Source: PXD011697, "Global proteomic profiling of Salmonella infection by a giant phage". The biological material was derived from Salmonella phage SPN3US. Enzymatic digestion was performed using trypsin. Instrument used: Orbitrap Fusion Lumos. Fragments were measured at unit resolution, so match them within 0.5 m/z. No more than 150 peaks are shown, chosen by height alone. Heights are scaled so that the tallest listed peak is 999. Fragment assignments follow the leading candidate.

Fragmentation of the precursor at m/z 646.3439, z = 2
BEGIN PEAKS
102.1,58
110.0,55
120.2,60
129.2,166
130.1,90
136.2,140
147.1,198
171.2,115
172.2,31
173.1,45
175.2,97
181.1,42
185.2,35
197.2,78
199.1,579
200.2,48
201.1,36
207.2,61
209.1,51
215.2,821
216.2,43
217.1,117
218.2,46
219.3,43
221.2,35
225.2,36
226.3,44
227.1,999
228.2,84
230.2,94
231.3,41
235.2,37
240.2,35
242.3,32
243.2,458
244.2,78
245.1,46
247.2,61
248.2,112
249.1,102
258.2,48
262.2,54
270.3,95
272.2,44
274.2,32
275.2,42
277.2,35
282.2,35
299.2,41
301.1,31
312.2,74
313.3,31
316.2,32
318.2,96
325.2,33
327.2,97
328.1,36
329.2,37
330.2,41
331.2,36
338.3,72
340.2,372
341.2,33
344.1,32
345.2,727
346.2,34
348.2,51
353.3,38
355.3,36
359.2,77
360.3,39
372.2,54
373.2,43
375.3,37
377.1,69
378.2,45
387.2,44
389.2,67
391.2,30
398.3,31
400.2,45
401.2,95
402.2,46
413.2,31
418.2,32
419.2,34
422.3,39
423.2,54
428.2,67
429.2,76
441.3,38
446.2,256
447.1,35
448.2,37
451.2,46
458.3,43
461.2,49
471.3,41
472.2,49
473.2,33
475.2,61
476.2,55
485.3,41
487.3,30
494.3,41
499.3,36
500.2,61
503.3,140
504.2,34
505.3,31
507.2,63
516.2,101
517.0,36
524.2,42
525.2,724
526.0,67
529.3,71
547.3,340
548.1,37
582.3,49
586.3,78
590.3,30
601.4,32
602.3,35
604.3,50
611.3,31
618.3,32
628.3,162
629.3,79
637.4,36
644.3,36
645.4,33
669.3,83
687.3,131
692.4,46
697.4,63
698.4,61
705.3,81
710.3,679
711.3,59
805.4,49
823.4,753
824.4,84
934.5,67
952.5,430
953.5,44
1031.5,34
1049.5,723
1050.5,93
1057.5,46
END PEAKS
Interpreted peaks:
  147.1 y1 +K
  248.2 y2 +T
  345.2 y3 +P
  446.2 y4 +T
  547.3 y5 +T
  710.3 y6 +Y
  823.4 y7 +I
  952.5 y8 +E
  1049.5 y9 +P
  525.2 y9^2+
  243.2 b2 +IE
  340.2 b3 +P
  582.3 b5 +EI
  129.2 y1-H2O
  230.2 y2-H2O
  327.2 y3-H2O
  428.2 y4-H2O
  429.2 y4-NH3
  529.3 y5-H2O
  692.4 y6-H2O
  805.4 y7-H2O
  934.5 y8-H2O
  1031.5 y9-H2O
  225.2 b2-H2O
  451.2 b4-H2O
  215.2 a2
  312.2 a3
  136.2 Y immonium
  447.1 y4 iso1
  548.1 y5 iso1
  711.3 y6 iso1
  824.4 y7 iso1
  953.5 y8 iso1
  1050.5 y9 iso1
Best hit: IEPEIYTTPTK, probability 0.99
Mods: none
Theoretical neutral mass: 1290.6707 Da
Explained intensity: 52%
Backbone bonds with an ion: 9 of 10
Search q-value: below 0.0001
Source protein: Uncharacterized protein (SPN3US_0215, G5DEV8)
Residues: 14-24
Taxon: Salmonella phage
Order not shown by the fragments: I1-E2